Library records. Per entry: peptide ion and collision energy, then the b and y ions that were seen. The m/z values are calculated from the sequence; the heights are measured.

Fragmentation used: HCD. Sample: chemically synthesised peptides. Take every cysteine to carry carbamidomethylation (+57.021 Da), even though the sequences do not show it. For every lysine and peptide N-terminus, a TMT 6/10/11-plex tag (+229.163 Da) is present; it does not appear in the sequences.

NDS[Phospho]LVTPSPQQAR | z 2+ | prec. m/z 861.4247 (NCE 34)
175.1190 ... 24 "y1"
246.1561 ... 7 "y2"
344.2131 ... 23 "b1"
374.2146 ... 8 "y3"
459.2401 ... 99 "b2"
599.3260 ... 25 "y5"
626.2385 ... 4 "b3"
686.3580 ... 5 "y6"
783.4108 ... 100 "y7"
838.3909 ... 32 "b5"
884.4584 ... 70 "y8"
939.4386 ... 5 "b6"
983.5269 ... 23 "y9"
1096.6110 ... 33 "y10"
1123.5234 ... 2 "b8"
1263.6093 ... 8 "y11"

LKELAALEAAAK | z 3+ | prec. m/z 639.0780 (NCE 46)
343.2543 ... 14 "b1"
350.7597 ... 10 "b2++"
376.2757 ... 41 "y1"
415.2810 ... 100 "b3++"
447.3128 ... 42 "y2"
471.8231 ... 71 "b4++"
487.2976 ... 3 "y8++"
507.3416 ... 97 "b5++"
518.3500 ... 34 "y3"
542.8602 ... 59 "b6++"
589.3871 ... 33 "y4"
599.4022 ... 16 "b7++"
663.9235 ... 20 "b8++"
699.4421 ... 5 "b9++"
700.5121 ... 5 "b2"
718.4297 ... 21 "y5"
829.5547 ... 21 "b3"
831.5137 ... 10 "y6"
902.5508 ... 7 "y7"
942.6389 ... 12 "b4"
973.5880 ... 4 "y8"
1013.6760 ... 18 "b5"
1084.7130 ... 9 "b6"
1086.6720 ... 2 "y9"
1215.7146 ... 2 "y10"
1326.8397 ... 3 "b8"
1397.8768 ... 2 "b9"

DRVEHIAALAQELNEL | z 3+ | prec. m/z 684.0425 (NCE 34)
132.1019 ... 4 "y1"
251.1528 ... 3 "b2++"
261.1445 ... 2 "y2"
345.1971 ... 10 "b1"
365.2083 ... 3 "b4++"
375.1874 ... 3 "y3"
433.7377 ... 14 "b5++"
490.2798 ... 18 "b6++"
525.7983 ... 42 "b7++"
561.3169 ... 100 "b8++"
617.8589 ... 69 "b9++"
653.3774 ... 56 "b10++"
717.4067 ... 38 "b11++"
729.4092 ... 3 "b4"
781.9280 ... 42 "b12++"
838.4701 ... 5 "b13++"
866.4682 ... 4 "b5"
895.4915 ... 3 "b14++"
979.5522 ... 2 "b6"
1050.5894 ... 1 "b7"
1121.6265 ... 2 "b8"
1234.7106 ... 1 "b9"
1305.7477 ... 2 "b10"

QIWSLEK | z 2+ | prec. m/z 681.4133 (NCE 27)
358.2288 ... 100 "b1"
376.2757 ... 48 "y1"
471.3128 ... 92 "b2"
505.3183 ... 23 "y2"
618.4024 ... 17 "y3"
657.3922 ... 38 "b3"
705.4344 ... 56 "y4"
744.4242 ... 16 "b4"
857.5082 ... 9 "b5"
891.5137 ... 56 "y5"
986.5508 ... 19 "b6"
1004.5978 ... 40 "y6"

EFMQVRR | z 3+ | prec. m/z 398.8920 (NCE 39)
166.1137 ... 2 "y2++"
175.1190 ... 73 "y1"
215.6479 ... 3 "y3++"
279.6772 ... 3 "y4++"
331.2201 ... 24 "y2"
345.1974 ... 7 "y5++"
359.2128 ... 100 "b1"
418.7316 ... 27 "y6++"
430.2885 ... 4 "y3"
506.2812 ... 70 "b2"
558.3470 ... 3 "y4"
637.3217 ... 16 "b3"
689.3875 ... 2 "y5"
765.3802 ... 6 "b4"
836.4559 ... 2 "y6"
864.4487 ... 2 "b5"

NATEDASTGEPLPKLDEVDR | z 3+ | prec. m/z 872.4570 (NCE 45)
175.1190 ... 97 "y1"
290.1459 ... 4 "y2"
344.2131 ... 49 "b1"
389.2143 ... 15 "y3"
415.2502 ... 34 "b2"
516.2979 ... 29 "b3"
518.2569 ... 58 "y4"
600.8429 ... 15 "y8++"
633.2839 ... 8 "y5"
645.3405 ... 26 "b4"
657.3849 ... 2 "y9++"
705.9113 ... 5 "y10++"
746.3679 ... 7 "y6"
760.3675 ... 100 "b5"
831.4046 ... 25 "b6"
918.4366 ... 14 "b7"
1019.4843 ... 4 "b8"
1076.5057 ... 10 "b9"
1103.6259 ... 3 "y7"
1200.6786 ... 19 "y8"
1205.5483 ... 11 "b10"
1313.7626 ... 3 "y9"
1410.8154 ... 8 "y10"

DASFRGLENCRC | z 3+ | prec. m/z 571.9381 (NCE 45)
179.0485 ... 66 "y1"
335.1496 ... 28 "y2"
345.1971 ... 93 "b1"
403.7216 ... 26 "b5++"
416.2343 ... 64 "b2"
432.2323 ... 17 "b6++"
488.7743 ... 17 "b7++"
495.1802 ... 14 "y3"
503.2663 ... 100 "b3"
532.7399 ... 2 "y8++"
553.2956 ... 36 "b8++"
609.2232 ... 27 "y4"
610.3171 ... 23 "b9++"
649.7900 ... 2 "y10++"
650.3347 ... 18 "b4"
685.3086 ... 19 "y11++"
690.3324 ... 10 "b10++"
738.2657 ... 20 "y5"
851.3499 ... 6 "y6"
908.3713 ... 29 "y7"

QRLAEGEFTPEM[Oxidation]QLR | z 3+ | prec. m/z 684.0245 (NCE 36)
120.0811 ... 46 "immonium F"
175.1190 ... 73 "y1"
257.6686 ... 19 "b2++"
288.2030 ... 8 "y2"
314.2106 ... 3 "b3++"
349.7292 ... 8 "b4++"
358.2288 ... 5 "b1"
395.1998 ... 24 "y6++"
414.2505 ... 47 "b5++"
416.2616 ... 12 "y3"
442.7612 ... 14 "b6++"
445.7237 ... 3 "y7++"
507.2825 ... 100 "b7++"
514.3299 ... 5 "b2"
563.2970 ... 8 "y4"
580.8167 ... 66 "b8++"
631.3406 ... 95 "b9++"
679.8669 ... 5 "b10++"
692.3396 ... 7 "y5"
698.4510 ... 2 "b4"
744.3882 ... 58 "b11++"
789.3923 ... 34 "y6"
817.9059 ... 5 "b12++"
881.9352 ... 5 "b13++"
884.5151 ... 5 "b6"
890.4400 ... 8 "y7"
1013.5577 ... 29 "b7"
1037.5084 ... 5 "y8"
1160.6261 ... 19 "b8"
1223.5725 ... 3 "y10"
1261.6738 ... 15 "b9"
1487.7692 ... 2 "b11"

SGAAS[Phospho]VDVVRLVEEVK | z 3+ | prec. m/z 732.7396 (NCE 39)
317.2022 ... 14 "b1"
374.2237 ... 6 "b2"
376.2757 ... 61 "y1"
445.2608 ... 14 "b3"
475.3441 ... 24 "y2"
516.2979 ... 10 "b4"
551.3451 ... 7 "y7++"
600.8793 ... 9 "y8++"
604.3867 ... 24 "y3"
650.4135 ... 100 "y9++"
707.9270 ... 4 "y10++"
733.4293 ... 56 "y4"
757.4612 ... 17 "y11++"
832.4977 ... 23 "y5"
945.5818 ... 20 "y6"